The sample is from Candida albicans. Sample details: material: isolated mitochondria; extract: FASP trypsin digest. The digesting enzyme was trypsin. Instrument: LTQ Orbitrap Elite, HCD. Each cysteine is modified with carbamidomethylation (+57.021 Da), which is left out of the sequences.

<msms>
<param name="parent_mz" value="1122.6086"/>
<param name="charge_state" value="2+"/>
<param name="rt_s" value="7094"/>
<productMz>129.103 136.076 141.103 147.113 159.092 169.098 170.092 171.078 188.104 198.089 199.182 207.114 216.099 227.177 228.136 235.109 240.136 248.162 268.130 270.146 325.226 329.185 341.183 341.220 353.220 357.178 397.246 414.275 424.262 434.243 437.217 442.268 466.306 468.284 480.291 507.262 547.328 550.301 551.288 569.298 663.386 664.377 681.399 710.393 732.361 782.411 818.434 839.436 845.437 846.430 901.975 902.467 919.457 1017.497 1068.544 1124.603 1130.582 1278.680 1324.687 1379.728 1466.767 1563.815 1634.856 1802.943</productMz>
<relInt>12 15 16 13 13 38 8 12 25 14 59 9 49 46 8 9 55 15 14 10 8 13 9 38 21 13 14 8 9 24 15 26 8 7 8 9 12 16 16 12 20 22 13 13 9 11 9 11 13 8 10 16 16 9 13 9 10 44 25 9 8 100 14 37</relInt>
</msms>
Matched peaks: 1563.815 = y13; 199.182 = a2; 240.136 = internal-PAA; 216.099 = internal-NT; 227.177 = b2; 1278.680 = y10; 169.098 = internal-PA; 341.220 = b3; 1802.943 = y16; 442.268 = b4; 188.104 = internal-NT-CO; 434.243 = y3; 664.377 = b7-NH3; 663.386 = b7-H2O; 141.103 = internal-PA-CO; 136.076 = Y immonium; 248.162 = y2; 198.089 = internal-NT-H2O; 1634.856 = y14; 710.393 = y5; 329.185 = internal-INT; 159.092 = W immonium; 147.113 = y1; 681.399 = b7; 1068.544 = y8; 357.178 = internal-APST; 129.103 = y1-H2O; 547.328 = y4; 569.298 = internal-PLTQE; 782.411 = y13(2+); 839.436 = y6; 901.975 = y16(2+); 270.146 = internal-TPA; 732.361 = internal-PLTQEY; 341.183 = internal-TPAA; 424.262 = b4-H2O; 1379.728 = y11; 1466.767 = y12; 228.136 = internal-IN; 414.275 = a4
Rank 1: LINTPAAPSTPLTQEYLWTK
Posterior probability: 99%
Molecular formula: C104H162N24O31 | Error: +8.4 ppm | Bond coverage: 15 of 19 | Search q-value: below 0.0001 | Source protein: Pyruvate decarboxylase (PDC11, P83779) | Location: 357-376 | Precursor neutral mass: 2243.203 Da